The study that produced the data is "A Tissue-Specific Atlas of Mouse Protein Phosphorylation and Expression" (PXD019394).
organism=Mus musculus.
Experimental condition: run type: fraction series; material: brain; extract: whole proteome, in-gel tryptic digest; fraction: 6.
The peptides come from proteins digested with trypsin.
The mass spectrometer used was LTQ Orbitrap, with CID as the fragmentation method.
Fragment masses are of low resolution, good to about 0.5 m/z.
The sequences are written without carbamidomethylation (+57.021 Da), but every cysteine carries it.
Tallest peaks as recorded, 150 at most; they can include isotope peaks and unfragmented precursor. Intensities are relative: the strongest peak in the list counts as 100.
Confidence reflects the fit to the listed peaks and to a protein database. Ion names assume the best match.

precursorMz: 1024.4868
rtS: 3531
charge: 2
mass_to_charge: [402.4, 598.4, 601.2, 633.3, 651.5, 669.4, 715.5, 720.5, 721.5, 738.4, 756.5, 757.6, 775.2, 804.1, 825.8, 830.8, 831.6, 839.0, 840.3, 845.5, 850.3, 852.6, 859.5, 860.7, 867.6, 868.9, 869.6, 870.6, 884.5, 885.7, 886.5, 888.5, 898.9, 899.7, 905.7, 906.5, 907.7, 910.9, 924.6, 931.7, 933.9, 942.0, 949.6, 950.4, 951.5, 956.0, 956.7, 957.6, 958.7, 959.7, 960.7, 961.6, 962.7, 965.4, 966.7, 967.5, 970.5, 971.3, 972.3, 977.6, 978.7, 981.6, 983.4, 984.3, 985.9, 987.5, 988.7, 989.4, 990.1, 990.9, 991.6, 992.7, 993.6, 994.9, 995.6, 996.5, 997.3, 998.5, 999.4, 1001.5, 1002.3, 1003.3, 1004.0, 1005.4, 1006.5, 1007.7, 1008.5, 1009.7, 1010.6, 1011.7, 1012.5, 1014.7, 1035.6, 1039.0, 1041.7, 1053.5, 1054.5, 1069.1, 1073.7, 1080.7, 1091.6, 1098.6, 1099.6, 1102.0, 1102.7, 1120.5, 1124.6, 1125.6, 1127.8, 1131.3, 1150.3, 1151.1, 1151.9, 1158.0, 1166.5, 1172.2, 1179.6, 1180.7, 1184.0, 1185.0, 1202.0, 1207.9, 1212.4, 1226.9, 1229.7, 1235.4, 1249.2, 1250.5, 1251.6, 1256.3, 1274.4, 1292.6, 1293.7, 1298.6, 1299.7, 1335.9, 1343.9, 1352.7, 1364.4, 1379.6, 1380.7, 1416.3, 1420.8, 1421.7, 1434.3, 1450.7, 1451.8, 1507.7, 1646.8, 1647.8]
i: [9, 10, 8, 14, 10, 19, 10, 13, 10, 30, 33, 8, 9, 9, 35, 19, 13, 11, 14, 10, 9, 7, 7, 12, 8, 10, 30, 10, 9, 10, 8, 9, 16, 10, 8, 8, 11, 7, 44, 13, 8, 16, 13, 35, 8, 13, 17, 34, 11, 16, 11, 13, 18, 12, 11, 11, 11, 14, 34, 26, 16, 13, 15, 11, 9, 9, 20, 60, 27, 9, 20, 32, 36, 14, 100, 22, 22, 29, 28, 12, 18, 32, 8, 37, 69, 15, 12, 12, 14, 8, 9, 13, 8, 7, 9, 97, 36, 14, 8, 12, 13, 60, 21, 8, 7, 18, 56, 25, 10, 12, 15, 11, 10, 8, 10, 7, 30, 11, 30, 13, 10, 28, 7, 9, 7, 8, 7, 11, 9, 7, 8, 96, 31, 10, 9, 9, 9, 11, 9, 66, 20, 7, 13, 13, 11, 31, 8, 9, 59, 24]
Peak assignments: 995.6 = b12, 1053.5 = y12, 1292.6 = y15, 1379.6 = y16, 1646.8 = y19, 1124.6 = y13, 924.6 = b11, 1054.5 = y12+i, 756.5 = b9, 1293.7 = y15+i, 1450.7 = y17, 1179.6 = b14, 869.6 = y10, 738.4 = b9-H2O, 977.6 = b12-H2O, 1125.6 = y13+i, 1647.8 = y19+i, 996.5 = b12+i, 1380.7 = y16+i, 669.4 = b8, 978.7 = b12-H2O+i, 1421.7 = b17+i, 1420.8 = b17, 1180.7 = b14+i, 870.6 = y10+i, 598.4 = b7, 651.5 = b8-H2O, 1507.7 = b18, 402.4 = b5, 906.5 = b11-H2O, 1451.8 = y17+i, 1035.6 = y12-H2O, 757.6 = b9+i
ID: ASTAAPVASPAAPSPGSSGGGGFF, fairly high
Modified residues: none
Elemental formula: C90H134N24O31
Precursor mass error: -2.8 ppm
Matched intensity: 37%
Bond coverage: 9 of 23
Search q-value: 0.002
Organism: Mus musculus
Peptide ends: one end was not made by the enzyme